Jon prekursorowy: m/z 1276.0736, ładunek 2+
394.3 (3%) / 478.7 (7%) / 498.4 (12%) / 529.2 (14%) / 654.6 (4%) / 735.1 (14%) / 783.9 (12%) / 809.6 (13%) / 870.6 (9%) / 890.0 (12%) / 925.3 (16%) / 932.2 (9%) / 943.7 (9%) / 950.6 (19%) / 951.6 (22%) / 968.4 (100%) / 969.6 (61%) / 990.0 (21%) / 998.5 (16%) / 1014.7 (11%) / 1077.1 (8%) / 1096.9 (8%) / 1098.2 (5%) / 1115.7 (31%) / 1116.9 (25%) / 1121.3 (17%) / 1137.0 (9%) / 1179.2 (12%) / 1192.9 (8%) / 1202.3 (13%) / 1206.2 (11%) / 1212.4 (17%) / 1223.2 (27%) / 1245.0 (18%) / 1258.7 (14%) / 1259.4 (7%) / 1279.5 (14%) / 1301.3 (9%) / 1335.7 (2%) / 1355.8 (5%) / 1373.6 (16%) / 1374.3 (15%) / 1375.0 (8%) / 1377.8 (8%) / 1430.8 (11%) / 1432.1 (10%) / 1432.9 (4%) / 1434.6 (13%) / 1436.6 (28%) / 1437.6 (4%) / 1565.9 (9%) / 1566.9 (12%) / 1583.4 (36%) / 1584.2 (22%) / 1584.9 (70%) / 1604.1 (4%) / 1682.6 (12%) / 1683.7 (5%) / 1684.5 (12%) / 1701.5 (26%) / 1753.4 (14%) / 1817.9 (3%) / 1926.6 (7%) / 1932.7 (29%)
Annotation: none
Suggested sequence: no reliable match
Precursor neutral mass: 2550.133 Da

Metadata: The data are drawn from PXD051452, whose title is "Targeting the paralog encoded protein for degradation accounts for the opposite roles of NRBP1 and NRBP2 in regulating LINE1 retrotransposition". Sample species: Homo sapiens. Recorded for this sample: strain: MCF-7; material: cells; extract: immunoprecipitate, in-gel trypsin digest. Proteins were subjected to digestion with trypsin. Fragment tolerance: 0.5 m/z.